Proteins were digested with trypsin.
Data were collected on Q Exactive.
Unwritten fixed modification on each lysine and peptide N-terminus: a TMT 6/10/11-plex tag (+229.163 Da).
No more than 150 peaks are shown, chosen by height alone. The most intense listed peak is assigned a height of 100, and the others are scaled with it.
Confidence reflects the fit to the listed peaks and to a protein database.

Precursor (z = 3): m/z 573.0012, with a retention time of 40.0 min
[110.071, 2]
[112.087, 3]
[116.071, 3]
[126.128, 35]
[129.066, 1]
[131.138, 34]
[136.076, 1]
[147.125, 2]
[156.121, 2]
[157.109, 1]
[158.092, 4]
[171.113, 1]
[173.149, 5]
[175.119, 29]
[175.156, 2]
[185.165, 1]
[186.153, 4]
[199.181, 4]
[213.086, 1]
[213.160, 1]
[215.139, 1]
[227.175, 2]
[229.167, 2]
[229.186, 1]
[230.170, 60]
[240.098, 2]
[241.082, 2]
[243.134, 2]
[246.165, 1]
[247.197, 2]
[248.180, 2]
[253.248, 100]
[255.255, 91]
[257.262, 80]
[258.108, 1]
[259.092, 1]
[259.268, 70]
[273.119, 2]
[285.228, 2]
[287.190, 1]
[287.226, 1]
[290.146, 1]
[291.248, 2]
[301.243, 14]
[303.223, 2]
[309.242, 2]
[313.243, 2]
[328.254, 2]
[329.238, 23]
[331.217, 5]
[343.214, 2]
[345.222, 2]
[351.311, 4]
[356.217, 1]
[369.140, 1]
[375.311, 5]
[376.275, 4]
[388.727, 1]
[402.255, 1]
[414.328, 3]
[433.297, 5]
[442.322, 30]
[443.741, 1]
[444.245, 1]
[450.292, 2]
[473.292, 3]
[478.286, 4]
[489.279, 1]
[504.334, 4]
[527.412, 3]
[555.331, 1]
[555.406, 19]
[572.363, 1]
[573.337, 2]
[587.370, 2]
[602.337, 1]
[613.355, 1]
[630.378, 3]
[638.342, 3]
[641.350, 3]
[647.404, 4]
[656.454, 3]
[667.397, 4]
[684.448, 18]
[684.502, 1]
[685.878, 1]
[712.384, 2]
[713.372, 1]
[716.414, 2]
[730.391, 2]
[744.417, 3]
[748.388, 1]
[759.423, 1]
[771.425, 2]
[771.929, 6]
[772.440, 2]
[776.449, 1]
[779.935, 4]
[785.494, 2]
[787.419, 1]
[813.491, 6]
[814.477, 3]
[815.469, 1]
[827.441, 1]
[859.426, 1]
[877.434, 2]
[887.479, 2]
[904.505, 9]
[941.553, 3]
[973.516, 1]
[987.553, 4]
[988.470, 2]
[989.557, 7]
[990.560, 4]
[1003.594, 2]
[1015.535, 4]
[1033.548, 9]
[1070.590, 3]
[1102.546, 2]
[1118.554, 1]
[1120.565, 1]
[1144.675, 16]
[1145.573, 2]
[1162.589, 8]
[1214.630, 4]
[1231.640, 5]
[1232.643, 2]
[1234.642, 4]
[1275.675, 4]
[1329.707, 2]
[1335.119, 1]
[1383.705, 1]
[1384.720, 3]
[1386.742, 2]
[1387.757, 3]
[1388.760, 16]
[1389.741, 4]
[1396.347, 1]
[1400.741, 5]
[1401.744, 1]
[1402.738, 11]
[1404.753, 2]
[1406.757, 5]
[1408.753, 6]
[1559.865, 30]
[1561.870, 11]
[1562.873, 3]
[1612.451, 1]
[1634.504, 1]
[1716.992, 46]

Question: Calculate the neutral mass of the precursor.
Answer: Using (m/z − 1.00728) × 3, the mass is 1715.982 Da.

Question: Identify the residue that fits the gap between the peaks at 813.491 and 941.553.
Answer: The residue matching the gap of 128.062 is glutamine (Q), residue mass 128.059.

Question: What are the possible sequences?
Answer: VLLEEQEKDR
Match probability: 99%
Runners-up: -

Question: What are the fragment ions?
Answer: cleaved tag = 230.170; precursor = 1716.992; reporter ion = 126.128; reporter ion = 131.138; b2 = 442.322; y1 = 175.119; b1 = 329.238; b3 = 555.406; b4 = 684.448; y9 = 1388.760; a1 = 301.243; y6 = 1033.548; y5 = 904.505; y7 = 1162.589; b5 = 813.491; y3 = 647.404; y8 = 1275.675; y1-NH3 = 158.092; y6-H2O = 1015.535; imm. R-NH3 = 112.087; a2 = 414.328; b7 = 1070.590; a3 = 527.412; b6 = 941.553; y3-NH3 = 630.378; a4 = 656.454; y8^2 = 638.342; y5-NH3 = 887.479; y7-NH3 = 1145.573; y2-NH3 = 273.119; a5 = 785.494; internal QEKD = 730.391; y2 = 290.146; y4 = 776.449; y1-H2O = 157.109; y5-NH3^2 = 444.245; y4-NH3 = 759.423; y4^2 = 388.727; internal LLE = 356.217; y9-H2O^2 = 685.878; internal EKD = 602.337

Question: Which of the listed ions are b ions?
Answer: b1, b2, b3, b4, b5, b6 and b7.

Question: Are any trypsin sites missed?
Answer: Cleavage was missed after K8, for a total of 1.